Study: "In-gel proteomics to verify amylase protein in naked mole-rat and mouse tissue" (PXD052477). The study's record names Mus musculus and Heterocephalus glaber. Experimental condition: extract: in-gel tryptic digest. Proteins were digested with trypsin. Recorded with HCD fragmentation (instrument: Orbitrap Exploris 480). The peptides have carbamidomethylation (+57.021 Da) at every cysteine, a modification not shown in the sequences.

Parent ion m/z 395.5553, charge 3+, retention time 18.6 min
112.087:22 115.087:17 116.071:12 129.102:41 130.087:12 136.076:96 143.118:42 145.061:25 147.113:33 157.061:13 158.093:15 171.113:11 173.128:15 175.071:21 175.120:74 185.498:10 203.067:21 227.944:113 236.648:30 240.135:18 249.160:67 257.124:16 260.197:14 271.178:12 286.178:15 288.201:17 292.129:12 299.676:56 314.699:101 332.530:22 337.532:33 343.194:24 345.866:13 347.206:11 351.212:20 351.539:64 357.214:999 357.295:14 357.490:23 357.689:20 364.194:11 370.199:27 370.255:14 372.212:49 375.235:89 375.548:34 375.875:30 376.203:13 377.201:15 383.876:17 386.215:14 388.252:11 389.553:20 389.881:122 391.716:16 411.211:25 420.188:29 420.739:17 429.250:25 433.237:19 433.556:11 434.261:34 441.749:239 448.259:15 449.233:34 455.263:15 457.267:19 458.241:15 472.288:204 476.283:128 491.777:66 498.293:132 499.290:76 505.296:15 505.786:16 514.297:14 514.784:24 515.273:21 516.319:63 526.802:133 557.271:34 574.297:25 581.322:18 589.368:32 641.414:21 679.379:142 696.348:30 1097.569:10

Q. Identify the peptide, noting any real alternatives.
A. {"DGLRDRPSIR": 0.99}

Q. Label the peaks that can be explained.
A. 112.087 = immonium R-NH3 | 145.061 = a_2 | 158.093 = y_1-NH3 | 175.120 = y_1 | 236.648 = y_4 2+ | 271.178 = y_2-NH3 | 288.201 = y_2 | 314.699 = y_5 2+ | 357.214 = y_9 3+ | 372.212 = y_6 2+ | 375.235 = y_3 | 389.553 = precursor-H2O 3+ | 389.881 = precursor-NH3 3+ | 441.749 = y_7-NH3 2+ | 449.233 = b_8 2+ | 455.263 = y_4-NH3 | 472.288 = y_4 | 498.293 = y_8-NH3 2+ | 526.802 = y_9-NH3 2+ | 557.271 = b_5 | 696.348 = b_6-NH3